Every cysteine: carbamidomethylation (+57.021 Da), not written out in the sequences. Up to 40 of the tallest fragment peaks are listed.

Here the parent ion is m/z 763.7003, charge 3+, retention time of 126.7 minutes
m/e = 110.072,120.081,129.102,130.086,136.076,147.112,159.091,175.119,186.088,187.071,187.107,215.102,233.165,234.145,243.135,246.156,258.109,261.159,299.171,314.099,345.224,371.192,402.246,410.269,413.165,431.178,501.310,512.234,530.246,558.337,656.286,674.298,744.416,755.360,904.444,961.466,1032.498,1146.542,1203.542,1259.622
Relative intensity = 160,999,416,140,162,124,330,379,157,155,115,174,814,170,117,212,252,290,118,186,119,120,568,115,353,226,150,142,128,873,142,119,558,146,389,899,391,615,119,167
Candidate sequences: {"VDDTVSGVGEALNAGCWGVGVAR": 0.99}
Molecular formula: C96H153N29O34S
Calculated mass: 2288.0855 Da
Intensity explained: 68%
Backbone bonds with an ion: 16 of 22
Source protein: Phosphonoacetaldehyde hydrolase (DPMN_185244, A0A9D4I862)
Location: 195-217
Precursor neutral mass: 2288.079 Da
Explained peaks: 159.091 [W immonium], 175.119 [y1], 186.088 [internal NA], 187.071 [internal GE], 187.107 [a2], 215.102 [b2], 246.156 [y2], 258.109 [internal GEA], 299.171 [internal ALN], 345.224 [y3], 371.192 [internal GEAL], 402.246 [y4], 413.165 [b4-H2O], 431.178 [b4], 501.310 [y5], 512.234 [b5-H2O], 530.246 [b5], 558.337 [y6], 656.286 [b7-H2O], 674.298 [b7], 744.416 [y7], 755.360 [b8-H2O], 904.444 [y8], 961.466 [y9], 1032.498 [y10], 1146.542 [y11], 1259.622 [y12]

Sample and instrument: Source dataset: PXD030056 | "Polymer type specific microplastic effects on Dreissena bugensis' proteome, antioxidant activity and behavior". The specimen is from Dreissena rostriformis bugensis. Conditions of this sample: material: digestive gland. Enzyme used for proteolysis: trypsin. Instrument for these spectra: Q Exactive HF-X.